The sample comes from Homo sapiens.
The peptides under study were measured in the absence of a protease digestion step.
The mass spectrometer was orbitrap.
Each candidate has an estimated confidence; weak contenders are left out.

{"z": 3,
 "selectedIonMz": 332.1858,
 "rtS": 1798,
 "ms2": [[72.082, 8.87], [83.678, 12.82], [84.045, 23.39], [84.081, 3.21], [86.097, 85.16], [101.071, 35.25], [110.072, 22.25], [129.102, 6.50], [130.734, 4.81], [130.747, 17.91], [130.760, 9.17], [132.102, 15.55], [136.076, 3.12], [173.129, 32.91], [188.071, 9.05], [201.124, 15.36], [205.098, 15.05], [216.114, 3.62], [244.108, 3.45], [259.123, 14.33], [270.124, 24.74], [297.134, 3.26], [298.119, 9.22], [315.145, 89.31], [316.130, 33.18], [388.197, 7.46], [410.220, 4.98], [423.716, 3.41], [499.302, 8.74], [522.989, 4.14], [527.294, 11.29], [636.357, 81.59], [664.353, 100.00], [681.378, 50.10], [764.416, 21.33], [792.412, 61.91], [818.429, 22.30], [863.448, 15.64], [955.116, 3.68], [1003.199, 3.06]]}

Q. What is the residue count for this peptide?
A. Its length is 9 residues.

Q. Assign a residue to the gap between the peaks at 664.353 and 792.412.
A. Between the peaks lies a gap of 128.059, matching glutamine (Q), for which the residue mass is 128.059.

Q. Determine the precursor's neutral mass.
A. The value is 993.536 Da, the product of (m/z − 1.00728) and 3.

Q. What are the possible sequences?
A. GERAIHQAL (prob. 95%)

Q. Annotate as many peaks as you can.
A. y1 (132.102); b5 (527.294); b6 (664.353); b7 (792.412); b8 (863.448); b7-NH3++ (388.197); b8-NH3++ (423.716); a5 (499.302); a6 (636.357); a7 (764.416); Imm-E-H2O (84.045); Imm-L/I (86.097); Imm-Q (101.071); Imm-H (110.072)

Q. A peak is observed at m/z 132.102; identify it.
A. Peak at m/z 132.102, assigned y1: the last residue (L), charge 1+.

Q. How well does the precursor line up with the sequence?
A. Against the calculated m/z of 332.1858, the error is 0.0 ppm.

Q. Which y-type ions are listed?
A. y1.

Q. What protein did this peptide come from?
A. Cytochrome P450 1B1 (CYP1B1, Q16678), residues 99 to 107.